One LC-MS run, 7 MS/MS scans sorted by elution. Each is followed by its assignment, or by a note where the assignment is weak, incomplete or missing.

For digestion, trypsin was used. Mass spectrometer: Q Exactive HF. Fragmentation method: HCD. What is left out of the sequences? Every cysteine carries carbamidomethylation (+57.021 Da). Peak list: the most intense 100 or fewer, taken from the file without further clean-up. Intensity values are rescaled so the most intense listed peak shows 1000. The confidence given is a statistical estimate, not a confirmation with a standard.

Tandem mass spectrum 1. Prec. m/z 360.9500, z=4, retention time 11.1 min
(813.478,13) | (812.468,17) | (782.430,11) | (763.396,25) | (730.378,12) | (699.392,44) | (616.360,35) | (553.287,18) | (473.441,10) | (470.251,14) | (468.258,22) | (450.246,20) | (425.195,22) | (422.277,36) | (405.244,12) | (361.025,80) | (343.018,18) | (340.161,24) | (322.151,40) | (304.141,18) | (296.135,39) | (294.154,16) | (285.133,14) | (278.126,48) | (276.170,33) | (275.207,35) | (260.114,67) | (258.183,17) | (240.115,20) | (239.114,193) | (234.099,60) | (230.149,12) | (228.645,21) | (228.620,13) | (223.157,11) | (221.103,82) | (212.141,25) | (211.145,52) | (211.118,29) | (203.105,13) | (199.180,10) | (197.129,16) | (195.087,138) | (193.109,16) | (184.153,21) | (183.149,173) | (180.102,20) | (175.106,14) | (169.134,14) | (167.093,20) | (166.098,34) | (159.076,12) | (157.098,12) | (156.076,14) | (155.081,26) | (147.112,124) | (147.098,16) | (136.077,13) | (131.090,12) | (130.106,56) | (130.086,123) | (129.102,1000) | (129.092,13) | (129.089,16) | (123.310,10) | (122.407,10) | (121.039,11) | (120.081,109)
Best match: HTTKPLM[+15.9949]GHFKK
Estimated probability: 98%
Not ruled out: none in contention
Theoretical neutral mass: 1439.7707 Da
Explained intensity: 62%
Stretches of unproven order: H1-T2, P5-L6, G8-H9
Ion assignments:
129.102,y1-H2O
239.114,b2
147.112,y1
130.086,y1-NH3
120.081,imm. F
221.103,b2-H2O
130.106,y1-H2O isotope
699.392,y6-CH4SO
322.151,b3-H2O
422.277,y3
616.360,y5
275.207,y2
211.118,a2
763.396,y6
340.161,b3
468.258,b4
450.246,b4-H2O
240.115,b2 isotope
258.183,y2-NH3
470.251,internal-GHFK
131.090,y1-NH3 isotope
405.244,y3-NH3

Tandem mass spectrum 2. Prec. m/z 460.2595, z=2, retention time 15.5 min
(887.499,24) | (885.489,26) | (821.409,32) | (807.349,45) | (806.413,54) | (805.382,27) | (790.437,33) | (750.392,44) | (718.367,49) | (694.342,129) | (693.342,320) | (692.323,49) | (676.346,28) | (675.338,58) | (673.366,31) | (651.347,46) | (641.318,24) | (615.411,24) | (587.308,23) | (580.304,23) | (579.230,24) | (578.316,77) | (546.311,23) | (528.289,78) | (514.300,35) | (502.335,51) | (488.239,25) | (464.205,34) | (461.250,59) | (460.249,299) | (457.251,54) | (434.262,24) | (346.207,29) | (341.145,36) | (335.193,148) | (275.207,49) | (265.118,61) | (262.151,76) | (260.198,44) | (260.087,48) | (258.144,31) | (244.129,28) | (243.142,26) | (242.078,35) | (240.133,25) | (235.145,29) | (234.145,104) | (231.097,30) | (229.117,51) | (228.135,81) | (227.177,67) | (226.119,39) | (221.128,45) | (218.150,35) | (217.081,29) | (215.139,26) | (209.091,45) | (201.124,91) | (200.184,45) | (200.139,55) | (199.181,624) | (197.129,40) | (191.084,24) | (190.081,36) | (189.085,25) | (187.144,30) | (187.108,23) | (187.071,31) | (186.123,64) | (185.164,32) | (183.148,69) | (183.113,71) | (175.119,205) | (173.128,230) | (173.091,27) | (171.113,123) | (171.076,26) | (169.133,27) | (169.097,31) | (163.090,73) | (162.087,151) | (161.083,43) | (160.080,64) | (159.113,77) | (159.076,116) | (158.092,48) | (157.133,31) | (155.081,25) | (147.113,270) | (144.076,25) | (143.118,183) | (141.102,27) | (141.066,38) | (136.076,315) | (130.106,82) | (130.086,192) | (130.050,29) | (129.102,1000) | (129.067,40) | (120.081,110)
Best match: LIDGSVTSK
Estimated probability: 95%
Not ruled out: none in contention
Theoretical neutral mass: 918.5022 Da
Explained intensity: 42%
Stretches of unproven order: G4-S5
Ion assignments:
129.102,y1-H2O
199.181,a2
693.342,y7
147.113,y1
130.086,y1-NH3
335.193,y3
694.342,y7 isotope
234.145,y2
130.106,y1-H2O isotope
578.316,y6
227.177,b2
675.338,y7-H2O
260.087,internal-DGS
200.184,a2 isotope
226.119,internal-GSV-H2O
242.078,internal-DGS-H2O
244.129,internal-GSV
676.346,y7-H2O isotope
434.262,y4

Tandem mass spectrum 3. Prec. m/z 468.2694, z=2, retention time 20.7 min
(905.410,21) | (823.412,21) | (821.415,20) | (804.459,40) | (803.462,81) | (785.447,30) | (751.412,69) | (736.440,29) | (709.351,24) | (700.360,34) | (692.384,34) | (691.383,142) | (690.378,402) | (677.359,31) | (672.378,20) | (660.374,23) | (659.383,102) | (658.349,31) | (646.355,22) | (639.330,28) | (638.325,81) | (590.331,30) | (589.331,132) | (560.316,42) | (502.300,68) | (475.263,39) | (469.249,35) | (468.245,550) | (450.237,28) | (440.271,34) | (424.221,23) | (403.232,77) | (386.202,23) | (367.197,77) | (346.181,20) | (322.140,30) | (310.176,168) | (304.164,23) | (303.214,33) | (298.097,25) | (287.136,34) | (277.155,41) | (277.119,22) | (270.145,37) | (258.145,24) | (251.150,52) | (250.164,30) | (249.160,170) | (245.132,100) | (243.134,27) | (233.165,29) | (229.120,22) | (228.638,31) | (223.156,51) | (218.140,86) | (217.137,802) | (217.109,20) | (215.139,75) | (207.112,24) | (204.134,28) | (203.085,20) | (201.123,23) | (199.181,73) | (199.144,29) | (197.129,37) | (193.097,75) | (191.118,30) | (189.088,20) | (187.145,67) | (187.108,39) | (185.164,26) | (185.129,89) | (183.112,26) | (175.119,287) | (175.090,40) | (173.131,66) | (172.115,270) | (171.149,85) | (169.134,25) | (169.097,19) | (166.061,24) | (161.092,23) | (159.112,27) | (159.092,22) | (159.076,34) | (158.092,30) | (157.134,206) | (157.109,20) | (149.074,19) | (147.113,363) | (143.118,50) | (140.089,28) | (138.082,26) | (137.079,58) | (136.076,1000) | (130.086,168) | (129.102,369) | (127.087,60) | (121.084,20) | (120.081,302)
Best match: ALLYQTAR
Estimated probability: 60%
Not ruled out: something else [40%]
Ion assignments:
136.076,imm. Y
690.378,b6
175.119,y1
157.134,a2
691.383,b6 isotope
589.331,b5
185.129,b2
638.325,y5
367.197,y6-H2O 2+
751.412,y6
137.079,imm. Y isotope
475.263,y4
692.384,b6 2nd isotope
158.092,y1-NH3
590.331,b5 isotope
639.330,y5 isotope
157.109,y1-H2O
672.378,b6-H2O

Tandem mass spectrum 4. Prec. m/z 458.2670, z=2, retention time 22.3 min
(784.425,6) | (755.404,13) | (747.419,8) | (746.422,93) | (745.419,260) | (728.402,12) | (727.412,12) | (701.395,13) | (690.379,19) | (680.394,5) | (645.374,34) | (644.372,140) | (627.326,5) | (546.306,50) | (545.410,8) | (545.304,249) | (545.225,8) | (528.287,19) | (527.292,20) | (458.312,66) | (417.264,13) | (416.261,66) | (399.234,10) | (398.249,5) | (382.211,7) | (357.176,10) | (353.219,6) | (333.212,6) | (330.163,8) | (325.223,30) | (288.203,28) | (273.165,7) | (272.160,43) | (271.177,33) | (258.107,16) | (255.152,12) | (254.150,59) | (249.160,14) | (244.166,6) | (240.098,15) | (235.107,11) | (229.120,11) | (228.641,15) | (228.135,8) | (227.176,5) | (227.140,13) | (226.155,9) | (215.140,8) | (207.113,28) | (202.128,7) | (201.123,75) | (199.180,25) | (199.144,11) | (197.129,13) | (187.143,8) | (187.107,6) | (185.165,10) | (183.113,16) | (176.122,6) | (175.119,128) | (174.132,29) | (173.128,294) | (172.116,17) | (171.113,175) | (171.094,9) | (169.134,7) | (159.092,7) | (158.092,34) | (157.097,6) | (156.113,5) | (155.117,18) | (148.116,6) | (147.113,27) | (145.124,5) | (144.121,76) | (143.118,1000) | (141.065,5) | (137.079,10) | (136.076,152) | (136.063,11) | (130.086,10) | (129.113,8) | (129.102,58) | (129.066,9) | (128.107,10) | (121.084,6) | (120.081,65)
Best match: GITVEQLR
Estimated probability: 95%
Not ruled out: none in contention
Theoretical neutral mass: 914.5185 Da
Explained intensity: 80%
Stretches of unproven order: G1-I2
Ion assignments:
143.118,a2
173.128,internal-TV-CO
745.419,y6
545.304,y4
171.113,b2
644.372,y5
175.119,y1
746.422,y6 isotope
144.121,a2 isotope
201.123,internal-TV
416.261,y3
254.150,b3-H2O
546.306,y4 isotope
272.160,b3
645.374,y5 isotope
158.092,y1-NH3
271.177,y2-NH3
174.132,internal-TV-CO isotope
288.203,y2
527.292,y4-H2O
172.116,b2 isotope
183.113,internal-TV-H2O
258.107,internal-EQ
240.098,internal-EQ-H2O
197.129,internal-IT-H2O
417.264,y3 isotope
255.152,b3-H2O isotope
727.412,y6-H2O
229.120,internal-VE
399.234,y3-NH3
357.176,internal-VEQ
747.419,y6 2nd isotope
129.113,imm. R
330.163,internal-TVE
187.143,internal-IT-CO
215.140,internal-IT
202.128,internal-TV isotope
273.165,b3 isotope
353.219,b4-H2O
176.122,y1 isotope
244.166,a3
398.249,y3-H2O
145.124,a2 2nd isotope

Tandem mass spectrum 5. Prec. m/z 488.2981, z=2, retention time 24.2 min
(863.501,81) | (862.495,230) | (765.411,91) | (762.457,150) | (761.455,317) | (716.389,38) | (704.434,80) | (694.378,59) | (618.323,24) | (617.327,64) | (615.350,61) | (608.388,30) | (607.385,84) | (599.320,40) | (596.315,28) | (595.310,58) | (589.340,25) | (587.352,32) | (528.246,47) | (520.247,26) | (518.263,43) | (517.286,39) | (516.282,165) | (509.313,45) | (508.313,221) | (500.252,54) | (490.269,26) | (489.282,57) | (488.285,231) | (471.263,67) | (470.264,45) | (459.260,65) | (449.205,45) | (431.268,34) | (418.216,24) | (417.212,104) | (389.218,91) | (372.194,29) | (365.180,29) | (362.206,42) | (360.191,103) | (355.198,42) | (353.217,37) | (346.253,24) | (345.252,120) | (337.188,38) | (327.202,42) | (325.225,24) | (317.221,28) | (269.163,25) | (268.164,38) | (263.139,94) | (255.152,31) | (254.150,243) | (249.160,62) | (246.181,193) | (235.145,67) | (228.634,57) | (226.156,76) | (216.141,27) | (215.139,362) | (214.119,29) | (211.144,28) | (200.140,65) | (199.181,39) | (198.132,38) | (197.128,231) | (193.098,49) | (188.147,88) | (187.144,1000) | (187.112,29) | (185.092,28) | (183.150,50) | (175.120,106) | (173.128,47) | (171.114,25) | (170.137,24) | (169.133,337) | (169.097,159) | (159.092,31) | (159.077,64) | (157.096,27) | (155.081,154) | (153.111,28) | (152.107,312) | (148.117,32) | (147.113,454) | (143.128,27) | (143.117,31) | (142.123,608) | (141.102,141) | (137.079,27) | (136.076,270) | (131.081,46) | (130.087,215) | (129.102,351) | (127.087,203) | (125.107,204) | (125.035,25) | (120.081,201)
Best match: LTGPVYVVK
Estimated probability: 99%
Not ruled out: none in contention
Theoretical neutral mass: 974.5801 Da
Explained intensity: 56%
Stretches of unproven order: none
Ion assignments:
187.144,a2
147.113,y1
215.139,b2
129.102,y1-H2O
761.455,y7
136.076,imm. Y
254.150,b3-H2O
197.128,b2-H2O
862.495,y8
508.313,y4
130.087,y1-NH3
127.087,internal-GP-CO
246.181,y2
155.081,internal-GP
762.457,y7 isotope
345.252,y3
417.212,internal-GPVY
360.191,internal-PVY
263.139,internal-VY
188.147,a2 isotope
607.385,y5
863.501,y8 isotope
704.434,y6
235.145,internal-VY-CO
459.260,internal-PVYV
159.077,internal-TG
131.081,internal-TG-CO
509.313,y4 isotope
362.206,internal-VYV
355.198,internal-TGPV
198.132,b2-H2O isotope
148.117,y1 isotope
255.152,b3-H2O isotope
608.388,y5 isotope
137.079,imm. Y isotope
216.141,b2 isotope
346.253,y3 isotope
418.216,internal-GPVY isotope

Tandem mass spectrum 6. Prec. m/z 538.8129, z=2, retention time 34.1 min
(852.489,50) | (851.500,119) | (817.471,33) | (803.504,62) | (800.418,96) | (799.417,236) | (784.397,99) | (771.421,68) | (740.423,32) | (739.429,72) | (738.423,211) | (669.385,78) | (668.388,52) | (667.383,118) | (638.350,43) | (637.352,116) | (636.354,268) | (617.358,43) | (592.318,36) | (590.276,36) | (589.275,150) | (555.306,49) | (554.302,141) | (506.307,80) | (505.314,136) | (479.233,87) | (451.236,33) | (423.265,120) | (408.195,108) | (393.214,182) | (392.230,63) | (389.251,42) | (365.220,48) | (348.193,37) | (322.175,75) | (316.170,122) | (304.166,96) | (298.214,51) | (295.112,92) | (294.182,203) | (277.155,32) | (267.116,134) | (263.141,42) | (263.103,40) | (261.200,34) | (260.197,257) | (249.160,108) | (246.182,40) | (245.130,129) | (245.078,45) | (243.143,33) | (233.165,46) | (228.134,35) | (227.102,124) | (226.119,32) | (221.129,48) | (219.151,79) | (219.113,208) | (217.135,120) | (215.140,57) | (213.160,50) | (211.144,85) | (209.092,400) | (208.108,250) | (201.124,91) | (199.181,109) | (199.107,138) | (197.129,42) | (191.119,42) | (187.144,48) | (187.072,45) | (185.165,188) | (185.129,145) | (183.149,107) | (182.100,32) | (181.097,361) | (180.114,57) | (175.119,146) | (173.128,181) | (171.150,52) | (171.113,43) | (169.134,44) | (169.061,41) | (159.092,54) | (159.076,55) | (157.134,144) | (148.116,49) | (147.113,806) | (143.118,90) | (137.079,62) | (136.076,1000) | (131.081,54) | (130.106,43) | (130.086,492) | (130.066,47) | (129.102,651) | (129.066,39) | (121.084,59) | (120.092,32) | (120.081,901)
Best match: QPIALMYIK
Estimated probability: 99%
Not ruled out: none in contention
Theoretical neutral mass: 1075.6100 Da
Explained intensity: 60%
Stretches of unproven order: Q1-P2
Ion assignments:
136.076,imm. Y
147.113,y1
129.102,y1-H2O
130.086,y1-NH3
209.092,b2-NH3
636.354,b6-H2O
260.197,y2
208.108,b2-H2O
799.417,b7-H2O
738.423,y6
393.214,b4-NH3
185.129,internal-IA
157.134,internal-IA-CO
554.302,y4
505.314,b5-H2O
267.116,internal-MY-CO
245.130,internal-LM
316.170,internal-ALM
423.265,y3
217.135,internal-LM-CO
851.500,y7
667.383,y5
637.352,b6-H2O isotope
249.160,internal-YI-CO
408.195,internal-LMY
183.149,internal-PI-CO
800.418,b7-H2O isotope
295.112,internal-MY
479.233,internal-ALMY
211.144,internal-PI
322.175,b3-NH3
739.429,y6 isotope
392.230,b4-H2O
137.079,imm. Y isotope
668.388,y5 isotope
298.214,internal-IAL
148.116,y1 isotope
555.306,y4 isotope
638.350,b6-H2O 2nd isotope
130.106,y1-H2O isotope
261.200,y2 isotope
277.155,internal-YI
226.119,b2

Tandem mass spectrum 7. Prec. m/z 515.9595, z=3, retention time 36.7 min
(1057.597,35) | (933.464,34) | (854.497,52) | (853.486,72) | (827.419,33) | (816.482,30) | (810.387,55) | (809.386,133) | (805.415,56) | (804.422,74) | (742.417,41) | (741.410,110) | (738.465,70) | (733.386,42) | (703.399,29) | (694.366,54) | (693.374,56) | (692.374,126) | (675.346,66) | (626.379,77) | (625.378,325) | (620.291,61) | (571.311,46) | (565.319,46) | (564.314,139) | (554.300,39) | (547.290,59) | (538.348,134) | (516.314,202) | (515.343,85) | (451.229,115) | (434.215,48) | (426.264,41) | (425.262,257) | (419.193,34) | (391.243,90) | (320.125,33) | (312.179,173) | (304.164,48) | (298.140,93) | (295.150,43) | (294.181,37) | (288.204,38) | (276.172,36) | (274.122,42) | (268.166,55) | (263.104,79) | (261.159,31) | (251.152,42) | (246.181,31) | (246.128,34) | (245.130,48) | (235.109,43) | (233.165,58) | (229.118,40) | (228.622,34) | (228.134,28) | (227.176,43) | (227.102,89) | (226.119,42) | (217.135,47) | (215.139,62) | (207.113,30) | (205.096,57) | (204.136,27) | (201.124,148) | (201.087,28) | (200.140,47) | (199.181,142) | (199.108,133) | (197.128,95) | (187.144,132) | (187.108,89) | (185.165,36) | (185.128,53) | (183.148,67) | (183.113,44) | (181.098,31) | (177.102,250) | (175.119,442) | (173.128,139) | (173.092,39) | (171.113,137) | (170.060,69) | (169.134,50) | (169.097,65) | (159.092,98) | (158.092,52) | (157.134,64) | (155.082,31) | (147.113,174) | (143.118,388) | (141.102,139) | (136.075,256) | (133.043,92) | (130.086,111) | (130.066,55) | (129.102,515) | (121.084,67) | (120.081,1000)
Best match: KLEAELGIQLFER
Estimated probability: 95%
Not ruled out: none in contention
Theoretical neutral mass: 1544.8562 Da
Explained intensity: 25%
Stretches of unproven order: K1-E5, L6-G7
Ion assignments:
120.081,imm. F
175.119,y1
564.314,y4
692.374,y5
451.229,y3
741.410,b7
121.084,imm. F isotope
675.346,y5-NH3
547.290,y4-NH3
693.374,y5 isotope
158.092,y1-NH3
304.164,y2
565.319,y4 isotope
571.311,b5
226.119,y3 2+
742.417,b7 isotope